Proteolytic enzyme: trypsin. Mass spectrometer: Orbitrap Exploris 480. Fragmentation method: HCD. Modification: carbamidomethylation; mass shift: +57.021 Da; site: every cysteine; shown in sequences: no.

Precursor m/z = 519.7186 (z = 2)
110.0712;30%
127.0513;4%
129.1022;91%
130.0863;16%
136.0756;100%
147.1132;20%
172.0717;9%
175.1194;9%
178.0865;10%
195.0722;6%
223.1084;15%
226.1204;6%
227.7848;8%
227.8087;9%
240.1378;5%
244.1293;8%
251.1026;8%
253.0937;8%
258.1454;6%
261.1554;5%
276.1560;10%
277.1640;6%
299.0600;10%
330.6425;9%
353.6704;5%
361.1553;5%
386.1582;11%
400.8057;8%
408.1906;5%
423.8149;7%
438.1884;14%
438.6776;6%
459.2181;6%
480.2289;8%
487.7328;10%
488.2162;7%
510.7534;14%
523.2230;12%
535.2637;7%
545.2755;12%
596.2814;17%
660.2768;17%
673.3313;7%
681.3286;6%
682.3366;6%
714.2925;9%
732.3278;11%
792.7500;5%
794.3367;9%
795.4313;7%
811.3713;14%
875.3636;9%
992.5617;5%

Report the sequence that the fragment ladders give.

The precursor, m/z 519.7186 with charge state 2+, has neutral mass 1037.423 Da.

y series from the C-terminal end, starting value H2O + H+ (19.018):
y1 147.1132: +128.0954 = K
y2 261.1554: +114.0422 = N
y3 408.1906: +147.0352 = M(+15.99)
y4 523.2230: +115.0324 = D
y5 660.2768: +137.0538 = H
y7 875.3636: +215.0868 = a gap consistent with N + T, or Q + S
Remaining mass between the last y ion and MH+: 163.07 = Y

Result: Y<gap 215.0868>HDM[+15.9949]NK, incomplete where a mass is shown.

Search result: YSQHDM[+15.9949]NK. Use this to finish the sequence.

- SQ: calculated 215.091, observed 215.0868
Whole peptide: calculated 1037.424 Da, measured 1037.423.

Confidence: 0.99
Interpreted peaks:
y1 147.1132
y2 261.1554
y3 408.1906
y4 523.2230
y5 660.2768
y5++ 330.6425
y7 875.3636
y7++ 438.1884
b2 251.1026
y1-H2O 129.1022
y1-NH3 130.0863
y2-NH3 244.1293
y4-CH4SO 459.2181
y5-CH4SO 596.2814
y6-NH3++ 386.1582
y7-CH4SO 811.3713
a2 223.1084
int. HD 253.0937
imm. H 110.0712
imm. Y 136.0756